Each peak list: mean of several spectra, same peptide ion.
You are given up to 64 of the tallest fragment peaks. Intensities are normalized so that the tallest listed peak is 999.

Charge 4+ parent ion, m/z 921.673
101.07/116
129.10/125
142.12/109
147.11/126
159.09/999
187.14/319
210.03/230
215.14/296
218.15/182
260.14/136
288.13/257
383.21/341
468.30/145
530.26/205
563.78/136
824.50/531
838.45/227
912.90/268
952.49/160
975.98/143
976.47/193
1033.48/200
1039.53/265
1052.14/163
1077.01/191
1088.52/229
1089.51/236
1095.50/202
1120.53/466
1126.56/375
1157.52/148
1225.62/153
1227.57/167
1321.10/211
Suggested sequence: ITWEGSQNQDADVSSDGKFM[+15.9949]VM[+15.9949]VSSNGGQQHIAK (90%)
Mods: oxidation on M20 and oxidation on M22
Molecular formula: C153H239N45O57S2
Matched intensity: 74%
Source protein: Tol-Pal system protein TolB (tolB, P0A855)
Protein positions: 327-360
Organism: Escherichia coli
Residues the ladder does not order: I1-T2, W3-E4, G5-A11, D12-V13, S15-D16, G17-M22, G27-Q30, H31-I32
What each peak is:
y1	147.11
y2	218.15
y4	468.30
y8	838.45
y9	952.49
y10	1039.53
y11	1126.56
y11²⁺	563.78
y12	1225.62
y18²⁺	975.98
y20²⁺	1077.01
y21²⁺	1120.53
y23²⁺	1227.57
y30³⁺	1052.14
b2	215.14
b4	530.26
y1-H2O	129.10
y21-CH4SO²⁺	1088.52
b3-H2O	383.21
a2	187.14
internal TW-CO	260.14
internal TW	288.13
imm Q	101.07
imm W	159.09
y18²⁺ M+1	976.47

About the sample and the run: The sample was obtained from Escherichia coli. Precursor fragmentation: HCD.